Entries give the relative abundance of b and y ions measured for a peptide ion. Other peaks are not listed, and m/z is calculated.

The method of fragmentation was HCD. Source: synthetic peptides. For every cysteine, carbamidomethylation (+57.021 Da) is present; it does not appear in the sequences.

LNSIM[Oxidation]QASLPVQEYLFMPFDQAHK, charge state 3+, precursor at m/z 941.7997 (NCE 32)
147.113 4 y1
228.134 12 b2
284.172 12 y2
315.166 16 b3
355.209 6 y3
421.711 13 y7++
428.250 3 b4
483.267 13 y4
487.232 2 y8++
560.766 3 y9++
575.286 5 b5
598.294 8 y5
703.344 4 b6
745.363 6 y6
774.381 9 b7
827.390 6 y13++
842.416 100 y7
861.413 6 b8
925.451 9 y15++
973.456 37 y8
974.498 35 b9
981.993 2 y16++
1120.524 49 y9
1170.619 2 b11
1233.609 19 y10
1396.672 11 y11
1427.720 4 b13
1525.714 5 y12
1653.773 3 y13
1849.894 7 y15
1850.936 4 b16

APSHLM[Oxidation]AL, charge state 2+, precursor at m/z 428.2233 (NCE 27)
132.102 54 y1
169.097 13 b2
203.139 50 y2
253.640 3 b5++
256.129 1 b3
327.157 100 b6++
350.174 11 y3
392.705 59 y7++
463.258 6 y4
506.272 20 b5
600.317 3 y5
653.308 77 b6
687.349 29 y6
724.345 61 b7
784.402 31 y7

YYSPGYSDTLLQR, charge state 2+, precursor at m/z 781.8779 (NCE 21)
175.119 2 y1
303.178 3 y2
327.134 23 b2
414.166 29 b3
416.262 3 y3
568.240 2 b5
575.299 100 y10++
618.815 86 y11++
630.393 3 y5
700.346 2 y12++
731.304 4 b6
745.420 3 y6
832.452 10 y7
995.516 3 y8
1052.537 3 y9
1149.590 31 y10
1236.622 14 y11

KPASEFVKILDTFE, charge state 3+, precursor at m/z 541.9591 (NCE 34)
148.060 100 y1
226.155 4 b2
295.129 22 y2
297.192 3 b3
384.224 1 b4
444.253 3 b8++
500.795 11 b9++
513.267 6 b5
557.337 10 b10++
614.850 13 b11++
660.335 8 b6
665.374 16 b12++
738.909 4 b13++
759.404 25 b7
887.499 7 b8
1000.583 4 b9
1113.667 1 b10
1228.694 2 b11

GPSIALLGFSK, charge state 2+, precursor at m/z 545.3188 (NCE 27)
147.113 7 y1
155.081 21 b2
234.145 8 y2
242.114 30 b3
355.198 9 b4
381.213 9 y3
438.235 22 y4
516.808 12 y10++
539.319 6 b6
551.319 34 y5
664.403 38 y6
735.440 100 y7
848.524 27 y8
935.556 41 y9

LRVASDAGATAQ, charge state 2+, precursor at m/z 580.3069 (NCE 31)
147.076 100 y1
218.114 48 y2
319.161 10 y3
385.711 3 b8++
421.230 10 b9++
440.298 6 b4
471.754 13 b10++
507.272 4 b11++
523.765 39 y11++
527.330 3 b5
642.357 21 b6
713.394 16 b7
770.416 29 b8
841.453 47 b9
942.500 50 b10
1013.537 51 b11

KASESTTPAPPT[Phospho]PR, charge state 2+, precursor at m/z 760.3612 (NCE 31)
175.119 8 y1
200.139 5 b2
272.172 100 y2
647.291 21 y5
705.341 21 b7
815.381 27 y7
873.431 23 b9
1104.509 13 y10

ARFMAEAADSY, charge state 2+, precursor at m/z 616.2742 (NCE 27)
182.081 68 y1
228.146 3 b2
269.113 63 y2
353.671 2 b6++
384.140 12 y3
389.189 17 b7++
424.708 13 b8++
455.177 4 y4
482.221 15 b9++
506.254 11 b4
525.737 23 b10++
577.292 18 b5
706.334 46 b6
777.371 60 b7
848.408 67 b8
963.435 100 b9
1050.467 55 b10

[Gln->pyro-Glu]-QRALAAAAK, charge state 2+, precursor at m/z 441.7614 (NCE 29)
147.113 80 y1
218.150 41 y2
268.140 12 b2
289.187 11 y3
297.672 8 b6++
333.190 8 b7++
360.224 7 y4
431.261 11 y5
452.262 3 b4
523.299 14 b5
544.345 4 y6
594.336 53 b6
615.382 11 y7
665.373 100 b7
736.410 90 b8

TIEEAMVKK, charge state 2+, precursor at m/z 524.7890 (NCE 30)
147.113 7 y1
215.139 32 b2
275.208 11 y2
344.182 5 b3
374.276 5 y3
417.723 5 y7++
473.224 2 b4
474.265 8 y8++
505.317 5 y4
544.261 1 b5
576.354 11 y5
705.396 18 y6
834.439 100 y7
947.523 3 y8